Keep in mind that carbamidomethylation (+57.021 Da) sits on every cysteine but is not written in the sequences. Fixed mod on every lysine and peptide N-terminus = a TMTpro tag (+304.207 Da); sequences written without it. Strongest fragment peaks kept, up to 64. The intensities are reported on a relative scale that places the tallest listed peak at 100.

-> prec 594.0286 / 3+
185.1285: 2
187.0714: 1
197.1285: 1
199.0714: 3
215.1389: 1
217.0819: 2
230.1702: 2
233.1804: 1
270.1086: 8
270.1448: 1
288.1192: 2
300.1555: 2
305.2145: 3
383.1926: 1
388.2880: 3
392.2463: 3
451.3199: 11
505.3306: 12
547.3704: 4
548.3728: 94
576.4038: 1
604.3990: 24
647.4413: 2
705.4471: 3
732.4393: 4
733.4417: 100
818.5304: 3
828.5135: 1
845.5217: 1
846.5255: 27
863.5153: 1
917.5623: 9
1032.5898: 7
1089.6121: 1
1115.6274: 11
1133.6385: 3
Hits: {"SLVEIADTVPK": "secure, 99%"}
PTMs: only the fixed ones
Molecular formula: C68[13C]14H140N14[15N]4O24
Monoisotopic mass: 1779.0639 Da
Cleavages seen: 10 of 10
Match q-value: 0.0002
Precursor neutral mass: 1779.064 Da
Residues whose order the peaks leave open: none
Ions assigned:
185.1285: 2 internal IA
187.0714: 1 internal AD
197.1285: 1 internal VP
199.0714: 3 internal DT-H2O
215.1389: 1 ?
217.0819: 2 internal DT
230.1702: 2 ?
233.1804: 1 ?
270.1086: 8 internal ADT-H2O
270.1448: 1 ?
288.1192: 2 internal ADT
300.1555: 2 internal IAD
305.2145: 3 cleaved tag
383.1926: 1 ?
388.2880: 3 ?
392.2463: 3 b1
451.3199: 11 y1
505.3306: 12 b2
547.3704: 4 ?
548.3728: 94 y2
576.4038: 1 a3
604.3990: 24 b3
647.4413: 2 y3
705.4471: 3 a4
732.4393: 4 ?
733.4417: 100 b4
818.5304: 3 a5
828.5135: 1 b5-H2O
845.5217: 1 ?
846.5255: 27 b5
863.5153: 1 y5
917.5623: 9 b6
1032.5898: 7 b7
1089.6121: 1 ?
1115.6274: 11 b8-H2O
1133.6385: 3 b8

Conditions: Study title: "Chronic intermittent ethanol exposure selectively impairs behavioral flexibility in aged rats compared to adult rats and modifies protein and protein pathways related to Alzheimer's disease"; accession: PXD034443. Source organism: Rattus norvegicus. enzyme=trypsin. Instrument: Q Exactive HF.